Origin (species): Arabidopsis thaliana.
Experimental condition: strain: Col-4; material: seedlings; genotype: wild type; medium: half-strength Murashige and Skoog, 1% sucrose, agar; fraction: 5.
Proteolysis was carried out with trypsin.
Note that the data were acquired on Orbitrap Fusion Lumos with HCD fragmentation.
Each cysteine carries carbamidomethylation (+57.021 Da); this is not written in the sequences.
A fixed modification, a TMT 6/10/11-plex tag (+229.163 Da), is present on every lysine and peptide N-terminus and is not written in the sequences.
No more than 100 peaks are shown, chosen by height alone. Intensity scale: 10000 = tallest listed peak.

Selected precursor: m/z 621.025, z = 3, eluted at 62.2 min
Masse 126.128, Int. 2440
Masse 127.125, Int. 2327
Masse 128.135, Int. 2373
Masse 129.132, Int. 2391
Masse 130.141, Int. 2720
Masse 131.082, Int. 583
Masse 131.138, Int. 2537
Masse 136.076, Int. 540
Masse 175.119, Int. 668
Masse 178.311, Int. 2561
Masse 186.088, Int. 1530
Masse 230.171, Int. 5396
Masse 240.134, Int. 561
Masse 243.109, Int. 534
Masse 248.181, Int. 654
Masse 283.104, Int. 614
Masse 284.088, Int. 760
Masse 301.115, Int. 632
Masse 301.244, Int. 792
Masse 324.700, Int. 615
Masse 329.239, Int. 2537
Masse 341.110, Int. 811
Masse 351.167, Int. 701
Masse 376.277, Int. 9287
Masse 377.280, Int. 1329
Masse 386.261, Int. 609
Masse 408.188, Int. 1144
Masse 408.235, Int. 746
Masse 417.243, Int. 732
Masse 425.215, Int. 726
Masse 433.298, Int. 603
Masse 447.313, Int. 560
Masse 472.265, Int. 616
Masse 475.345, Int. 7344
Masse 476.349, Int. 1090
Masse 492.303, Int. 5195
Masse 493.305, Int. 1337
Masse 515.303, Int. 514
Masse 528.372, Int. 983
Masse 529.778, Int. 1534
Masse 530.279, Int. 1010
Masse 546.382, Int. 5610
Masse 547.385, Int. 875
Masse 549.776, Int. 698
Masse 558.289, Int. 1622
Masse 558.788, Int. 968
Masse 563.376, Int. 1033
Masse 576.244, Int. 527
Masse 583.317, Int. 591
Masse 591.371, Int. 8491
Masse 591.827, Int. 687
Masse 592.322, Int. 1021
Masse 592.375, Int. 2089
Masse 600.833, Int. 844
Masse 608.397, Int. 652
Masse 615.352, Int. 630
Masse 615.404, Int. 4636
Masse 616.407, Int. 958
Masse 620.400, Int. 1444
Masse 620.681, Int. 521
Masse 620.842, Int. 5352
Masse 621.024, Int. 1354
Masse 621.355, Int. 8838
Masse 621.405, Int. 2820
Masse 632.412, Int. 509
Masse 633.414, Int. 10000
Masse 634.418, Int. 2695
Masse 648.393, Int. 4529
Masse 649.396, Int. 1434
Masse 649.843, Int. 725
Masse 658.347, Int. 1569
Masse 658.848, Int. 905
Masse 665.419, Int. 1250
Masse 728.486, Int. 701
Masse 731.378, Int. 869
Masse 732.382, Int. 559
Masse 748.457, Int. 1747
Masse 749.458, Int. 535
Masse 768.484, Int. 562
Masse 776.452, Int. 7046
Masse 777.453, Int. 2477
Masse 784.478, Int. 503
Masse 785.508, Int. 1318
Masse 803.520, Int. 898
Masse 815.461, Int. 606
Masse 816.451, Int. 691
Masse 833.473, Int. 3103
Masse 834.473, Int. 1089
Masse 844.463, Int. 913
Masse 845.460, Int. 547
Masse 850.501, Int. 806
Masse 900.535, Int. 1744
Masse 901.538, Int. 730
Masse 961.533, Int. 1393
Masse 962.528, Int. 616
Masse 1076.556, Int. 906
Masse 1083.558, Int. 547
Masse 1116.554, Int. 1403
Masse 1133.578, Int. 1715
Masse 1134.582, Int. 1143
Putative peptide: VYVGQGQDGIS[-18.0106]AVK, probability 0.50; VYVGQGQD[-18.0106]GISAVK, probability 0.35
These differ only in where the modification sits.
Fragment matches under the best match:
376.277  y(1)
475.345  y(2)
546.382  y(3)
615.404  y(4)
728.486  y(5)
785.508  y(6)
900.535  y(7)
329.239  b(1)
492.303  b(2)
591.371  b(3)
648.393  b(4)
776.452  b(5)
833.473  b(6)
961.533  b(7)
1076.556  b(8)
1133.578  b(9)
528.372  y(3)-H2O
768.484  y(6)-NH3
815.461  b(6)-H2O
816.451  b(6)-NH3
1116.554  b(9)-NH3
301.244  a(1)
563.376  a(3)
620.400  a(4)
748.457  a(5)
615.352  parent-NH3 3+
621.024  parent 3+
186.088  int GQ
240.134  int GIS[-18.0106]
243.109  int GQG
301.115  int GQD
136.076  imm(Y)
230.171  tag ion
126.128  reporter ion
127.125  reporter ion
128.135  reporter ion
129.132  reporter ion
130.141  reporter ion
131.138  reporter ion
377.280  y(1) isotope
476.349  y(2) isotope
493.305  b(2) isotope
547.385  y(3) isotope
592.375  b(3) isotope
616.407  y(4) isotope
649.396  b(4) isotope
749.458  a(5) isotope
777.453  b(5) isotope
834.473  b(6) isotope
901.538  y(7) isotope
962.528  b(7) isotope
1134.582  b(9) isotope